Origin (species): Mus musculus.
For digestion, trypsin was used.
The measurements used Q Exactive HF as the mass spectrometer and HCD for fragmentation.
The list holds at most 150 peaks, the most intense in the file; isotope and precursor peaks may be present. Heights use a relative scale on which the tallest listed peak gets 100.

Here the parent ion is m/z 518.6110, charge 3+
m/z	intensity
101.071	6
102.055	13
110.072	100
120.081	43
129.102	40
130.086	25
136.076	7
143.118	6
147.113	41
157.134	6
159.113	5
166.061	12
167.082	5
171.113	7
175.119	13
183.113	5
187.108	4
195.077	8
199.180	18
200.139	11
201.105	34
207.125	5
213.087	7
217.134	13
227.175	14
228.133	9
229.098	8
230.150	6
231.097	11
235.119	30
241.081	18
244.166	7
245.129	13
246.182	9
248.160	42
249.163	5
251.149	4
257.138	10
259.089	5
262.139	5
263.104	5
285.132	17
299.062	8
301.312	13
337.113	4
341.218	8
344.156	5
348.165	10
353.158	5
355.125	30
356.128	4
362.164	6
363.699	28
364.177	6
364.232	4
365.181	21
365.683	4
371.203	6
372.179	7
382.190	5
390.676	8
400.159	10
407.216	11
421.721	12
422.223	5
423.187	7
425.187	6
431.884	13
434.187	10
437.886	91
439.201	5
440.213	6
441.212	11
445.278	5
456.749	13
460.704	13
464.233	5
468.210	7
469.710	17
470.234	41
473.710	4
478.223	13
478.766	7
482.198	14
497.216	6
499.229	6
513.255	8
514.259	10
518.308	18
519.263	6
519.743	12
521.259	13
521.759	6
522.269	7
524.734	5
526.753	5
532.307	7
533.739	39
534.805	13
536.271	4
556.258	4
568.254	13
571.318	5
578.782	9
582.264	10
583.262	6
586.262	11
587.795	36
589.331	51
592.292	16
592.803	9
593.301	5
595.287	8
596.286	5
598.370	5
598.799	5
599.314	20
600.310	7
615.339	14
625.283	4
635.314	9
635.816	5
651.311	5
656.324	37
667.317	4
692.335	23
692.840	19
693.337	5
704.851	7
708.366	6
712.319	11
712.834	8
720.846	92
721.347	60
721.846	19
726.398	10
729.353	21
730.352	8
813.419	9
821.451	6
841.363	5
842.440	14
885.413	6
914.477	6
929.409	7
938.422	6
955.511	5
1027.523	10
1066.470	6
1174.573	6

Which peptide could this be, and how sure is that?
EENLLIIHGTADTK
Certainty: very high

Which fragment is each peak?
a1 = 102.055; imm. H = 110.072; y1-H2O = 129.102; y1-NH3 = 130.086; y1 = 147.113; y2-H2O = 230.150; a2 = 231.097; b2-H2O = 241.081; y2 = 248.160; y2 isotope = 249.163; b2 = 259.089; internal-NLL = 341.218; b3-H2O = 355.125; b3-H2O isotope = 356.128; internal-IIH = 364.232; y7 2+ = 365.181; y7 2+ isotope = 365.683; y8 2+ = 421.721; y8 2+ isotope = 422.223; b4-H2O = 468.210; y10 2+ = 534.805; y6 = 592.292; y6 isotope = 593.301; y7-NH3 = 712.319; y7 = 729.353; y7 isotope = 730.352; y8 = 842.440; y9 = 955.511

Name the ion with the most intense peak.
m/z 110.072 = imm. H; the immonium ion of histidine.

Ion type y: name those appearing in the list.
y1, y2, y6, y7, y8, y9 and y10.